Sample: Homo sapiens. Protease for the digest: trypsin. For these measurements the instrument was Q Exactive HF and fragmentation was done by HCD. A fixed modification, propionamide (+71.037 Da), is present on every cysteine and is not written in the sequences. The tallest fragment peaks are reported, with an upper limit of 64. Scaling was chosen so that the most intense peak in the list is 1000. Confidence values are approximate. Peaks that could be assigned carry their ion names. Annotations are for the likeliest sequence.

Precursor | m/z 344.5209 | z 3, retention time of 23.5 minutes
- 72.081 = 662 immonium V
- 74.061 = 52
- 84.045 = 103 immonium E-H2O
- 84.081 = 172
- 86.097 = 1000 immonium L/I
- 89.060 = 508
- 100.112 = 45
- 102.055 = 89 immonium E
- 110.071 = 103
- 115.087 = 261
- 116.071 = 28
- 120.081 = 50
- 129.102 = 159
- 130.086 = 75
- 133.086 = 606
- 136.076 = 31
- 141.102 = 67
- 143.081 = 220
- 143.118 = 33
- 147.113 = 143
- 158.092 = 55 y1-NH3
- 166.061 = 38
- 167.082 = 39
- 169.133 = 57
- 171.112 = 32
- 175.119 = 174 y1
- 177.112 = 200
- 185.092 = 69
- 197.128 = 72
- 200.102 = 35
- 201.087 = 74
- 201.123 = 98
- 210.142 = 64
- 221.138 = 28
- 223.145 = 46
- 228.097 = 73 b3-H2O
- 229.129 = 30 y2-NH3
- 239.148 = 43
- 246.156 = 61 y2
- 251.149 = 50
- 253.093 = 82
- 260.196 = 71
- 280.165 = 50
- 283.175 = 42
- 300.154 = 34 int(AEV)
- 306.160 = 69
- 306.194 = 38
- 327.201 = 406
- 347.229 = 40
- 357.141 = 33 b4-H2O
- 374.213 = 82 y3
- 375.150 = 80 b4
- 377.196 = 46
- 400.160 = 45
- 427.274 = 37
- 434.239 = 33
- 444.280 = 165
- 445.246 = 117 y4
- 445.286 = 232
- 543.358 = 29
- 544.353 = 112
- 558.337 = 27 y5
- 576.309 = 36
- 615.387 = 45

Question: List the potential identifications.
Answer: SSAEVIAQAR (confidence 0.99)